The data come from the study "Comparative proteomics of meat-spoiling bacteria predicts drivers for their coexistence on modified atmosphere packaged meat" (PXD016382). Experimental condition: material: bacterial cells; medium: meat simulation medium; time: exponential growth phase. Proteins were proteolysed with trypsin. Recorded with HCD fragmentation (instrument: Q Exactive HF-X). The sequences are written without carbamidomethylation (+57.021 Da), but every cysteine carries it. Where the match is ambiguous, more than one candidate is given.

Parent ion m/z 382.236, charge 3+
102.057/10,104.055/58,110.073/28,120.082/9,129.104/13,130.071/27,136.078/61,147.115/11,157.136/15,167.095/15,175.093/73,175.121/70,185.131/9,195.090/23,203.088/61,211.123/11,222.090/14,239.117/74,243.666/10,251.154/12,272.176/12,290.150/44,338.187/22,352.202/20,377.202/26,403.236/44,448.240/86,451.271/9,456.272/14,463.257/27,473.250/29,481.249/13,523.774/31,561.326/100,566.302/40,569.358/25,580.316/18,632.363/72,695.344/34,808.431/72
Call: KPVMLIGTGTK
Est. probability: 90%
PTMs: none | Chemical formula: C51H93N13O14S | Theoretical neutral mass: 1143.6686 Da | Cleavages seen: 4 of 10 | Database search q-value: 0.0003
Peak labels: 104.06: imm. M, 463.26: y5, 569.36: b5, 456.27: b4, 147.12: y1, 451.27: y9-H2O++